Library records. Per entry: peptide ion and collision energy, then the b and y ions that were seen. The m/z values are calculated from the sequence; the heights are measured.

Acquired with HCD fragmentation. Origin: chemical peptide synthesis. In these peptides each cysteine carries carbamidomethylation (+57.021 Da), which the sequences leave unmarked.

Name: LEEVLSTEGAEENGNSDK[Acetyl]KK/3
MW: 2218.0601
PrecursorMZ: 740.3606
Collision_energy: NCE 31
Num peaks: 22
147.113 3 y1
243.134 68 b2
372.177 47 b3
445.313 15 y3
471.245 14 b4
531.265 4 y9++
595.786 5 y10++
647.372 5 y5
659.815 23 y12++
724.337 19 y13++
774.860 35 y14++
818.376 100 y15++
874.919 79 y16++
924.453 28 y17++
932.480 20 y8
988.974 36 y18++
1053.495 15 y19++
1061.522 17 y9
1190.565 25 y10
1261.602 7 y11
1318.623 30 y12
1635.746 6 y15

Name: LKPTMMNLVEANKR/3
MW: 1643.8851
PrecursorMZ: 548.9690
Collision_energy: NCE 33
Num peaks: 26
175.119 15 y1
242.186 22 b2
244.651 1 y4++
303.214 3 y2
309.172 2 y5++
358.706 4 y6++
408.709 1 b7++
415.248 2 y7++
417.257 6 y3
472.270 4 y8++
488.294 22 y4
537.790 7 y9++
571.327 1 b5
603.310 20 y10++
617.337 63 y5
653.834 18 y11++
702.368 100 b6
716.405 47 y6
766.408 2 y13++
816.411 6 b7
829.489 16 y7
929.495 3 b8
943.532 25 y8
1074.572 15 y9
1205.613 11 y10
1306.661 6 y11

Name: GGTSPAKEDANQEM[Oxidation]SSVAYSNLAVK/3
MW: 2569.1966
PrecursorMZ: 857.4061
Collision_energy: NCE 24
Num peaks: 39
147.113 11 y1
216.098 3 b3
246.181 7 y2
303.130 6 b4
317.218 9 y3
430.302 4 y4
471.220 3 b6
514.736 3 b11++
544.345 6 y5
578.765 13 b12++
599.315 2 b7
631.377 25 y6
643.286 18 b13++
643.326 3 y12++
707.848 3 y13++
716.804 18 b14++
728.357 5 b8
760.320 11 b15++
771.877 4 y14++
794.441 48 y7
803.836 6 b16++
828.898 2 y15++
843.384 5 b9
853.370 7 b17++
865.478 100 y8
888.889 11 b18++
914.421 10 b10
964.546 31 y9
970.421 2 b19++
1028.464 14 b11
1051.578 22 y10
1127.500 2 b22++
1134.544 13 y21++
1138.610 28 y11
1156.523 12 b12
1178.060 2 y22++
1285.646 12 y12
1414.688 6 y13
1542.747 1 y14

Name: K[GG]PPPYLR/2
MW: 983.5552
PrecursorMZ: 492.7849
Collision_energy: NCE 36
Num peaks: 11
175.119 8 y1
274.663 5 y4++
288.203 2 y2
323.190 31 y5++
340.198 9 b2
371.716 21 y6++
437.251 2 b3
451.266 3 y3
548.319 33 y4
645.372 100 y5
742.425 48 y6

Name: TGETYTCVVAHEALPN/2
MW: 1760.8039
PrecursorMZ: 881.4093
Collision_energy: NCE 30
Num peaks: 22
133.061 5 y1
159.076 3 b2
230.114 100 y2
288.119 6 b3
343.198 6 y3
389.167 4 b4
552.230 2 b5
653.278 1 b6
674.796 2 b12++
680.336 2 y6
710.314 1 b13++
751.373 1 y7
912.377 1 b8
1011.445 2 b9
1082.482 2 b10
1109.541 1 y10
1210.589 3 y11
1219.541 3 b11
1348.584 5 b12
1373.652 2 y12
1419.621 11 b13
1532.705 14 b14

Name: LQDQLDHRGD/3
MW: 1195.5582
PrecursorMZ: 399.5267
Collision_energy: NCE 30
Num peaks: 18
134.045 2 y1
191.066 1 y2
242.150 9 b2
242.617 11 y4++
300.130 11 y5++
347.167 17 y3
356.672 9 y6++
357.177 10 b3
420.702 10 y7++
478.215 30 y8++
484.226 100 y4
485.235 24 b4
542.244 13 y9++
599.253 61 y5
712.337 38 y6
713.346 14 b6
840.396 11 y7
955.423 5 y8

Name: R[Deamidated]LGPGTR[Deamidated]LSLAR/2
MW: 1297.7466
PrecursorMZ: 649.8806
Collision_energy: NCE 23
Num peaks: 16
175.119 9 y1
246.156 9 y2
271.176 24 b2
328.198 13 b3
359.240 8 y3
446.272 17 y4
486.285 56 y9++
514.796 100 y10++
559.356 16 y5
562.825 2 b11++
571.338 16 y11++
716.441 12 y6
817.489 6 y7
874.510 6 y8
971.563 23 y9
1028.585 51 y10

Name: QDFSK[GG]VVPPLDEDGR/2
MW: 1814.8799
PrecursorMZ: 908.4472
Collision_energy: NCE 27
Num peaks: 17
232.140 5 y2
244.093 2 b2
347.167 2 y3
391.161 3 b3
476.210 3 y4
478.193 2 b4
591.237 2 y5
720.331 3 b5
786.904 1 y13++
801.374 8 y7
819.400 6 b6
898.427 100 y8
918.468 15 b7
997.495 23 y9
1096.563 14 y10
1338.701 3 y11
1425.733 3 y12

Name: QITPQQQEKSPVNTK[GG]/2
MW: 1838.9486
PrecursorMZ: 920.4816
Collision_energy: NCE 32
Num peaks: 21
242.150 40 b2
261.156 76 y1
343.198 36 b3
362.203 100 y2
440.250 5 b4
476.246 47 y3
568.309 6 b5
575.315 4 y4
672.367 53 y5
696.367 5 b6
749.386 39 y12++
759.400 20 y6
799.910 14 y13++
887.495 22 y7
1016.537 14 y8
1144.596 9 y9
1168.596 6 b10
1272.654 8 y10
1364.717 8 b12
1497.766 43 y12
1598.813 10 y13

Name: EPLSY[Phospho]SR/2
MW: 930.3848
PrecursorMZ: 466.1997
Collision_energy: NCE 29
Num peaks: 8
175.119 3 y1
262.151 14 y2
296.610 3 y4++
353.152 11 y5++
401.678 10 y6++
505.181 29 y3
592.213 100 y4
705.297 52 y5